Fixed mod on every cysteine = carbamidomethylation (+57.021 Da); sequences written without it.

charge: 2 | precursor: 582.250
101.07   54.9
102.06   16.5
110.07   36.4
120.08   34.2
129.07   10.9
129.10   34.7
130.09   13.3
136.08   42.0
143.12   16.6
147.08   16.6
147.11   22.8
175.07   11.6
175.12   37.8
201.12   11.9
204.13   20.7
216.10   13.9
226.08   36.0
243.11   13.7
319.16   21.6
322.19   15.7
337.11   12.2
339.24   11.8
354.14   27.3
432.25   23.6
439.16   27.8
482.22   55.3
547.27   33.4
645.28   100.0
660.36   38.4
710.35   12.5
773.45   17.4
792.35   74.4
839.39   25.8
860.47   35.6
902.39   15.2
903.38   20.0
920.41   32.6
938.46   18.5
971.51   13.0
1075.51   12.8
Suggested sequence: ENQFYCFR, very strong
Molecular formula: C52H70N14O15S
Calculated mass: 1162.4866 Da
Matched intensity: 53%
Backbone bonds with an ion: 6 of 7
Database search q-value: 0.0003
Precursor neutral mass: 1162.485 Da
Order taken from the database: E1-N2
Annotation: 645.28 [y(4)], 792.35 [y(5)], 482.22 [y(3)], 101.07 [imm. Q], 136.08 [imm. Y], 175.12 [y(1)], 226.08 [b(2)-H2O], 120.08 [imm. F], 920.41 [y(6)], 354.14 [b(3)-H2O], 903.38 [y(6)-NH3], 102.06 [a(1)], 322.19 [y(2)], 216.10 [a(2)], 243.11 [internal-NQ]

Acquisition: The sample under study is from Mus musculus. The protease here was trypsin. Processing: isotope clusters collapsed and converted to charge 1; other peaks left as measured.